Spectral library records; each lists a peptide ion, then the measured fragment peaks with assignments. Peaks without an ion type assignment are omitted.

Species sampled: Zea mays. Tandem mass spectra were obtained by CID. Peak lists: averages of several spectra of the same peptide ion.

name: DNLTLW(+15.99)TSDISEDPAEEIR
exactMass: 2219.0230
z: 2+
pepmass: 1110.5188
mz	I [%]	annotation
343.159	19	b3
426.190	92	b4-H2O
444.207	88	b4
445.217	10	b4 isotope
539.271	97	b5-H2O
540.253	15	b5-NH3
546.284	13	y4
557.279	23	b5
714.372	94	y6
731.361	19	y13²⁺
759.364	29	b6
823.359	73	y14-H2O²⁺
823.860	100	y14-NH3²⁺
829.410	19	y7
842.394	25	b7-H2O
860.395	7	b7
919.448	8	a8
929.415	7	b8-H2O
947.442	4	b8
958.434	4	y8
987.507	4	y17-NH3²⁺
1044.447	8	b9-H2O
1045.489	19	y9
1101.500	13	parent-H2O²⁺
1102.007	46	parent-NH3²⁺
1158.566	12	y10
1273.574	18	y11
1360.616	15	y12
1361.639	5	y12 isotope
1645.678	3	y14-H2O
Assignment confidence: 99%

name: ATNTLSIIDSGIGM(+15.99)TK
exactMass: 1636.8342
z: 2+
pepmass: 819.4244
mz	I [%]	annotation
287.130	8	b3
370.165	32	b4-H2O
388.176	41	b4
452.213	22	y4
473.264	19	a5
483.248	42	b5-H2O
501.259	28	b5
570.279	35	b6-H2O
571.274	22	b6-H2O isotope
588.289	20	b6
622.315	20	y6
683.363	36	b7-H2O
701.369	19	b7
709.346	39	y7
760.373	11	y8-CH4SO
796.446	12	b8-H2O
810.409	22	parent-H2O²⁺
810.908	29	parent-NH3²⁺
824.370	69	y8
873.457	14	y9-CH4SO
937.454	98	y9
1050.536	45	y10
1073.567	20	y11-CH4SO
1137.566	100	y11
1250.650	18	y12
Assignment confidence: 99%

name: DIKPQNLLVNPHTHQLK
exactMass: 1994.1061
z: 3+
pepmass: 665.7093
mz	I [%]	annotation
430.732	20	y7²⁺
453.238	27	int PQNL
546.966	28	y14³⁺
589.662	35	y15³⁺
626.348	27	y5
627.356	30	y16³⁺
660.022	29	parent-NH3³⁺
696.356	25	b6
763.413	21	y6
809.440	20	b7
811.432	23	y14-NH3²⁺
819.945	100	y14²⁺
860.463	84	y7
883.988	18	y15²⁺
922.520	24	b8
974.501	39	y8
1073.568	20	y9
Assignment confidence: 99%

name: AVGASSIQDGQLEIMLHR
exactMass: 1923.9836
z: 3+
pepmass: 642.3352
mz	I [%]	annotation
228.132	14	b3
312.176	8	y2
425.255	16	y3
556.293	25	y4
661.329	13	y11-H2O²⁺
661.822	13	y11-NH3²⁺
669.375	31	y5
670.332	19	y11²⁺
770.388	25	y13²⁺
798.417	40	y6
813.905	36	y14²⁺
849.419	13	y15²⁺
868.934	11	y16-H2O²⁺
869.425	8	y16-NH3²⁺
877.932	100	y16²⁺
911.496	24	y7
927.467	8	y17²⁺
1039.556	8	y8
1096.580	18	y9
1211.600	14	y10
Assignment confidence: 99%